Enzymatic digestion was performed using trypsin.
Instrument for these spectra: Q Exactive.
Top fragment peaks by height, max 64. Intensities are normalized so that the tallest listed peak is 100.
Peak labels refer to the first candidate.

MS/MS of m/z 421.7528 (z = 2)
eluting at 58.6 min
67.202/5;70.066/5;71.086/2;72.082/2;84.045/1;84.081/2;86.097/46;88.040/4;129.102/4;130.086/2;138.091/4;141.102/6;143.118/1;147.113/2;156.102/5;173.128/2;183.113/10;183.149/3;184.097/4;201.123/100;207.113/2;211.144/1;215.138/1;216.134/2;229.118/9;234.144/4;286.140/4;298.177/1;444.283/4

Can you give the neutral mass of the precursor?
Take the m/z, subtract 1.00728, multiply what remains by 2, and you get 841.491 Da.

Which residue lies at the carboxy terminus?
The residue is lysine (K).

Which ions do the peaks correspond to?
147.113 (y1); 234.144 (y2); 444.283 (y4); 229.118 (b2); 286.140 (b3); 129.102 (y1-H2O); 130.086 (y1-NH3); 216.134 (y2-H2O); 88.040 (a1); 201.123 (a2); 183.149 (internal LP-CO); 211.144 (internal LP); 298.177 (internal PLS); 70.066 (Imm-P); 84.081 (Imm-K-NH3); 86.097 (Imm-L/I)

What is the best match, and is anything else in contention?
1. DLGLPLSK	fairly confident, 95%

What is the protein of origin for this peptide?
Dipeptidase family protein (BG04_1831, A0A0B6A6T8), residues 135 to 142.

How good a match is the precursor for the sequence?
The m/z calculates to 421.7527, so the error is +0.2 ppm.

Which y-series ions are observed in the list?
y1, y2 and y4.

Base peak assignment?
Ion a2 is the peak at m/z 201.123: the first 2 residues (DL), charge 1+, minus CO.